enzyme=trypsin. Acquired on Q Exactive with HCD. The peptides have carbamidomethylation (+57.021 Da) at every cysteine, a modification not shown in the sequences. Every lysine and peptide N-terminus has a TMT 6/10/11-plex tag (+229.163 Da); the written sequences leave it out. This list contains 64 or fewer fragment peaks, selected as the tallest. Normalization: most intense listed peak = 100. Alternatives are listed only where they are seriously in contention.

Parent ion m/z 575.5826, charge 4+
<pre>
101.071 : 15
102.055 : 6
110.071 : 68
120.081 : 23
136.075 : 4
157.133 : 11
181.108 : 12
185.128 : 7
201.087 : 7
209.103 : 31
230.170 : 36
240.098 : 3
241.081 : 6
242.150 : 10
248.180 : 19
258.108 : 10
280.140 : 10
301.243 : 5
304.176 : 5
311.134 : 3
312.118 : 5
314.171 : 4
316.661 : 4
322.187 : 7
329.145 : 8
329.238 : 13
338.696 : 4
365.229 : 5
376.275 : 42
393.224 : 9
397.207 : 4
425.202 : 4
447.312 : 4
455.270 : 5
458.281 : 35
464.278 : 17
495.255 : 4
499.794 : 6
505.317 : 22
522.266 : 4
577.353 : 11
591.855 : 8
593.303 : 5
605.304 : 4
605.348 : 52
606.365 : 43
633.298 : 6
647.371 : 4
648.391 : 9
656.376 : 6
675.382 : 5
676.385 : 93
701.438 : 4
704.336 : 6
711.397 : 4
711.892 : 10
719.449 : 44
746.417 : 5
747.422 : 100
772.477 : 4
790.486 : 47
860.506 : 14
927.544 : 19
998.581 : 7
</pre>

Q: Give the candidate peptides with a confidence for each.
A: VEFAALQEALAHALTEK
Match probability: 99%

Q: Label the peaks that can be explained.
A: immonium Q (101.071), immonium E (102.055), immonium H (110.071), immonium F (120.081), internal AL-28 (157.133), internal AH-28 (181.108), internal AL (185.128), internal EA (201.087), internal AH (209.103), intact tag (230.170), internal QE-18 (240.098), internal LQ (242.150), internal QE (258.108), internal AHA (280.140), a1 (301.243), internal QEA-18 (311.134), internal EAL (314.171), internal LAH (322.187), internal QEA (329.145), b1 (329.238), y1 (376.275), internal ALAH (393.224), y6-18^2 (455.270), b2 (458.281), y6^2 (464.278), y7^2 (499.794), y2 (505.317), a3 (577.353), y9^2 (591.855), b3 (605.348), y3 (606.365), y10-18^2 (647.371), a4 (648.391), y10^2 (656.376), b4 (676.385), y4-18 (701.438), y11-18^2 (711.397), y11-17^2 (711.892), y4 (719.449), b12-18^2 (746.417), b5 (747.422), y5-18 (772.477), y5 (790.486), b6 (860.506), y6 (927.544), y7 (998.581)